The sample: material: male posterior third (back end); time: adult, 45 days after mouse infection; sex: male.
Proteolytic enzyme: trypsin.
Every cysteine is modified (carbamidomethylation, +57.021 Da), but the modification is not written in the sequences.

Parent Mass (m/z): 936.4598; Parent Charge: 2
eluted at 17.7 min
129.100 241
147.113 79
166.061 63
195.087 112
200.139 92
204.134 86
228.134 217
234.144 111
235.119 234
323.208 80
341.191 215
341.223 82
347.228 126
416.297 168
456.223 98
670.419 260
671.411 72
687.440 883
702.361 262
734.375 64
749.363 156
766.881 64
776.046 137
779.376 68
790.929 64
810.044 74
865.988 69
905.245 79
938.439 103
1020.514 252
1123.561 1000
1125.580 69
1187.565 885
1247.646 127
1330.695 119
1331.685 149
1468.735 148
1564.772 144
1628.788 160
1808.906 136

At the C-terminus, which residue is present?
The residue is lysine (K).

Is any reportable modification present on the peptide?
Yes. Reportable: oxidation on M5.

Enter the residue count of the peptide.
Residue count: 17.

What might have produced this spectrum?
DKPHM[Oxidation]NIGTIGHVDHGK (prob. 0.99)

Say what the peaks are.
129.100 y1-H2O, 147.113 y1, 204.134 y2, 341.191 y3, 456.223 y4, 749.363 y7, 1020.514 y10, 1123.561 b10, 1247.646 y12, 1628.788 y15

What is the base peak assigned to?
m/z: 1123.561 | Ion: b10 | Description: the first 10 residues (DKPHMNIGTI), charge 1+

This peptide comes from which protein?
Elongation factor Tu (G4V780), residues 44 to 60.